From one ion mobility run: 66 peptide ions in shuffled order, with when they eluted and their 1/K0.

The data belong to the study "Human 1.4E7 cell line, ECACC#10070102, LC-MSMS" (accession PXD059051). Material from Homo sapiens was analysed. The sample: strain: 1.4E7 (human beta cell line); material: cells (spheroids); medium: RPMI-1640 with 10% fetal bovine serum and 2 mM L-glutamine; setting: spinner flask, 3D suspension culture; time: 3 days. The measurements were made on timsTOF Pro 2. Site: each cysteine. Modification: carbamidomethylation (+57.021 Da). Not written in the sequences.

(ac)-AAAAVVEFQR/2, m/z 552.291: 32.7 min, 1/K0 0.893
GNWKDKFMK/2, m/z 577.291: 14.1 min, 1/K0 0.873
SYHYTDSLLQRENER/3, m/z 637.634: 17.6 min, 1/K0 0.878
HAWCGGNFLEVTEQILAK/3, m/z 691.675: 42.0 min, 1/K0 0.931
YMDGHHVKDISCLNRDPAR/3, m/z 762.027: 12.8 min, 1/K0 0.946
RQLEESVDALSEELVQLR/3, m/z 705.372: 38.6 min, 1/K0 0.966
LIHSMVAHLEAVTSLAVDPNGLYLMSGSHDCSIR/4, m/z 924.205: 40.2 min, 1/K0 1.120
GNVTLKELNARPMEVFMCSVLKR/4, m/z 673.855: 38.1 min, 1/K0 0.913
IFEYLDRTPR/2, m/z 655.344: 24.1 min, 1/K0 0.974
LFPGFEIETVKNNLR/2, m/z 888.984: 35.4 min, 1/K0 1.175
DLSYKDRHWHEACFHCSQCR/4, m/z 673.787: 13.2 min, 1/K0 0.858
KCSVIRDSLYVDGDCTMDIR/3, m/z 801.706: 25.3 min, 1/K0 0.922
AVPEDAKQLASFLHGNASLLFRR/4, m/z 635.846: 38.9 min, 1/K0 0.881
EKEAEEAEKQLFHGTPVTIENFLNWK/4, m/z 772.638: 39.7 min, 1/K0 0.977
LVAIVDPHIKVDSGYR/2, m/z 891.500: 26.2 min, 1/K0 1.171
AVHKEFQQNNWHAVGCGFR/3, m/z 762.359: 17.3 min, 1/K0 0.963
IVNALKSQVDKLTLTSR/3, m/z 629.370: 26.9 min, 1/K0 0.854
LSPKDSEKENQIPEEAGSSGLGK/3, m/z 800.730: 14.4 min, 1/K0 0.949
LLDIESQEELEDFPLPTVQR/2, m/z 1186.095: 40.8 min, 1/K0 1.238
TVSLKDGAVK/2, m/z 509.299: 9.2 min, 1/K0 0.816
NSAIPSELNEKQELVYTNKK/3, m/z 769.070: 20.6 min, 1/K0 0.991
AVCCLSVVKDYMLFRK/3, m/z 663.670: 33.8 min, 1/K0 0.897
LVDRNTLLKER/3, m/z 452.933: 13.8 min, 1/K0 0.774
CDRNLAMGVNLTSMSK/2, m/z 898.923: 26.5 min, 1/K0 1.095
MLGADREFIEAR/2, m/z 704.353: 22.0 min, 1/K0 1.011
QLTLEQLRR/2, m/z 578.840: 20.2 min, 1/K0 0.901
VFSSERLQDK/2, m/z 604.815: 10.4 min, 1/K0 0.912
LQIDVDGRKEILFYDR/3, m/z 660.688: 31.6 min, 1/K0 0.914
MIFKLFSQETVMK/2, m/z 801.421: 35.3 min, 1/K0 1.072
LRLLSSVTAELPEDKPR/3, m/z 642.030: 29.5 min, 1/K0 0.928
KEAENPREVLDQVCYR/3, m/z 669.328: 22.5 min, 1/K0 0.862
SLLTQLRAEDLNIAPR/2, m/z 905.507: 35.1 min, 1/K0 1.142
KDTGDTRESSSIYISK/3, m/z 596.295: 10.2 min, 1/K0 0.811
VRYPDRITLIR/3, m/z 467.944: 21.5 min, 1/K0 0.791
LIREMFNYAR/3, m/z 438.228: 24.9 min, 1/K0 0.760
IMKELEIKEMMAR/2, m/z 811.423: 25.9 min, 1/K0 1.079
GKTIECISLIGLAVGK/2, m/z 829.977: 36.2 min, 1/K0 1.077
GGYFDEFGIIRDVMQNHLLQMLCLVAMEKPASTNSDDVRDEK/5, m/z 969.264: 42.4 min, 1/K0 1.092
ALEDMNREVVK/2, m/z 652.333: 14.0 min, 1/K0 0.943
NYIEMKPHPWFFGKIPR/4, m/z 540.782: 31.9 min, 1/K0 0.853
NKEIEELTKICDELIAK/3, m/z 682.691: 36.4 min, 1/K0 0.813
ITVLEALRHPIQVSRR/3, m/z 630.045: 29.0 min, 1/K0 0.890
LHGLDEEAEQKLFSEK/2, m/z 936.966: 25.8 min, 1/K0 1.176
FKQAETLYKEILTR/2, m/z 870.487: 29.3 min, 1/K0 1.111
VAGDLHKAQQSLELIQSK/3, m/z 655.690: 24.6 min, 1/K0 0.884
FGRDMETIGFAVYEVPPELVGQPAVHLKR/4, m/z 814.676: 37.3 min, 1/K0 0.975
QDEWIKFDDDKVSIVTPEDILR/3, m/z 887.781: 38.8 min, 1/K0 0.985
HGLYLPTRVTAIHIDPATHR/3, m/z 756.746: 26.1 min, 1/K0 1.002
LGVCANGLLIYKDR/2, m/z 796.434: 29.6 min, 1/K0 1.103
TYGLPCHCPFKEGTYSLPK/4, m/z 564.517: 25.7 min, 1/K0 0.862
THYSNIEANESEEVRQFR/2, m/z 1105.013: 18.1 min, 1/K0 1.189
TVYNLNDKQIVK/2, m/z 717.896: 17.5 min, 1/K0 0.986
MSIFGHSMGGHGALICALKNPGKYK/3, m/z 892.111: 28.8 min, 1/K0 1.118
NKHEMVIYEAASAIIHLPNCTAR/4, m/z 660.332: 36.7 min, 1/K0 0.939
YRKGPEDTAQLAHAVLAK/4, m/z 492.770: 19.9 min, 1/K0 0.794
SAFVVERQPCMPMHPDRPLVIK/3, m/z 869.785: 26.6 min, 1/K0 0.995
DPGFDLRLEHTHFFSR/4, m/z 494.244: 31.3 min, 1/K0 0.793
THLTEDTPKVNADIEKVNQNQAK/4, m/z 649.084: 15.4 min, 1/K0 0.924
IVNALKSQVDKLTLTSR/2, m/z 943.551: 26.9 min, 1/K0 1.230
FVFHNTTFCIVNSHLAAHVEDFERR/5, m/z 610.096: 33.3 min, 1/K0 0.846
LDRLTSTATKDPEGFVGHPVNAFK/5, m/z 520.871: 24.4 min, 1/K0 0.880
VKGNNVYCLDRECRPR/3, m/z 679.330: 10.5 min, 1/K0 0.888
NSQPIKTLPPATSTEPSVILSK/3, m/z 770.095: 27.6 min, 1/K0 0.942
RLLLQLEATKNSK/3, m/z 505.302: 19.9 min, 1/K0 0.810
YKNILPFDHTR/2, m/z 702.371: 20.9 min, 1/K0 0.967
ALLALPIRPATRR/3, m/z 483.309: 26.4 min, 1/K0 0.779